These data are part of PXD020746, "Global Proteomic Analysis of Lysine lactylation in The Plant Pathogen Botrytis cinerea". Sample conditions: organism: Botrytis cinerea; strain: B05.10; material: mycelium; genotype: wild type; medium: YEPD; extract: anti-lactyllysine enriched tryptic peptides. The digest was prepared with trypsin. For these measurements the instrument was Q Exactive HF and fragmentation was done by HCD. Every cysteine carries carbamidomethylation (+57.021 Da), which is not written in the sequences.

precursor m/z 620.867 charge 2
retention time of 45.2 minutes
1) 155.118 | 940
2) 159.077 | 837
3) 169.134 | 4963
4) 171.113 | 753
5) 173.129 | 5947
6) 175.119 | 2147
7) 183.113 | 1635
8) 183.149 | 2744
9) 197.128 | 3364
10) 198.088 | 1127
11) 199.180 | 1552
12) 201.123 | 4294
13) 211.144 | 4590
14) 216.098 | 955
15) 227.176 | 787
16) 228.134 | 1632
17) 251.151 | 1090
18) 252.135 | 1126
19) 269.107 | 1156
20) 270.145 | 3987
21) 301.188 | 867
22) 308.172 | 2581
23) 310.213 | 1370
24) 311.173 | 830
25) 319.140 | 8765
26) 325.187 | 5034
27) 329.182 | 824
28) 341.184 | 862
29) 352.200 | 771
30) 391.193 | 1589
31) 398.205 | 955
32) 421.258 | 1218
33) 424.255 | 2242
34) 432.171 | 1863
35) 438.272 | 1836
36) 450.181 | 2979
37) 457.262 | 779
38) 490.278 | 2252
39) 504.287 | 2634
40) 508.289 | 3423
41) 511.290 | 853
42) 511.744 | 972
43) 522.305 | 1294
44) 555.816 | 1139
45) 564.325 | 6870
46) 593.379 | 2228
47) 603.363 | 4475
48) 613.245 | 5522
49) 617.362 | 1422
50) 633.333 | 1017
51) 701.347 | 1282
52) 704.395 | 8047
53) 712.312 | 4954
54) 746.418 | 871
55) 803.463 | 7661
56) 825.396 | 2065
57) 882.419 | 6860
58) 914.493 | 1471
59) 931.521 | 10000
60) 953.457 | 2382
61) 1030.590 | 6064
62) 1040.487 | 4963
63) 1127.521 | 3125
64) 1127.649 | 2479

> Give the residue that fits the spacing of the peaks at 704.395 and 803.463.
The residue matching the gap of 99.068 is valine (V), residue mass 99.068.

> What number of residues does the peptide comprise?
The peptide has 11 residues.

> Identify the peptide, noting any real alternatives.
IPVQVSILSER
Probability correct: 0.99

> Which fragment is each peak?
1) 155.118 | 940 ?
2) 159.077 | 837 ?
3) 169.134 | 4963 ?
4) 171.113 | 753 ?
5) 173.129 | 5947 ?
6) 175.119 | 2147 y1+
7) 183.113 | 1635 ?
8) 183.149 | 2744 a2+
9) 197.128 | 3364 ?
10) 198.088 | 1127 ?
11) 199.180 | 1552 ?
12) 201.123 | 4294 ?
13) 211.144 | 4590 b2+
14) 216.098 | 955 ?
15) 227.176 | 787 ?
16) 228.134 | 1632 ?
17) 251.151 | 1090 ?
18) 252.135 | 1126 ?
19) 269.107 | 1156 ?
20) 270.145 | 3987 ?
21) 301.188 | 867 ?
22) 308.172 | 2581 ?
23) 310.213 | 1370 b3+
24) 311.173 | 830 ?
25) 319.140 | 8765 ?
26) 325.187 | 5034 int. PVQ
27) 329.182 | 824 ?
28) 341.184 | 862 ?
29) 352.200 | 771 ?
30) 391.193 | 1589 y3+
31) 398.205 | 955 ?
32) 421.258 | 1218 ?
33) 424.255 | 2242 int. PVQV
34) 432.171 | 1863 ?
35) 438.272 | 1836 b4+
36) 450.181 | 2979 ?
37) 457.262 | 779 y8-H2O++
38) 490.278 | 2252 ?
39) 504.287 | 2634 ?
40) 508.289 | 3423 ?
41) 511.290 | 853 int. PVQVS
42) 511.744 | 972 ?
43) 522.305 | 1294 ?
44) 555.816 | 1139 y10-NH3++
45) 564.325 | 6870 y10++
46) 593.379 | 2228 ?
47) 603.363 | 4475 ?
48) 613.245 | 5522 ?
49) 617.362 | 1422 y5+
50) 633.333 | 1017 ?
51) 701.347 | 1282 ?
52) 704.395 | 8047 y6+
53) 712.312 | 4954 ?
54) 746.418 | 871 ?
55) 803.463 | 7661 y7+
56) 825.396 | 2065 ?
57) 882.419 | 6860 ?
58) 914.493 | 1471 y8-NH3+
59) 931.521 | 10000 y8+
60) 953.457 | 2382 ?
61) 1030.590 | 6064 y9+
62) 1040.487 | 4963 ?
63) 1127.521 | 3125 ?
64) 1127.649 | 2479 y10+

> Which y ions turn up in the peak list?
y1, y3, y5, y6, y7, y8, y9 and y10.

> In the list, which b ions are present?
b2, b3 and b4.

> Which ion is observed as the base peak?
Assignment for m/z 931.521: y8+, i.e. the last 8 residues (QVSILSER), charge 1+.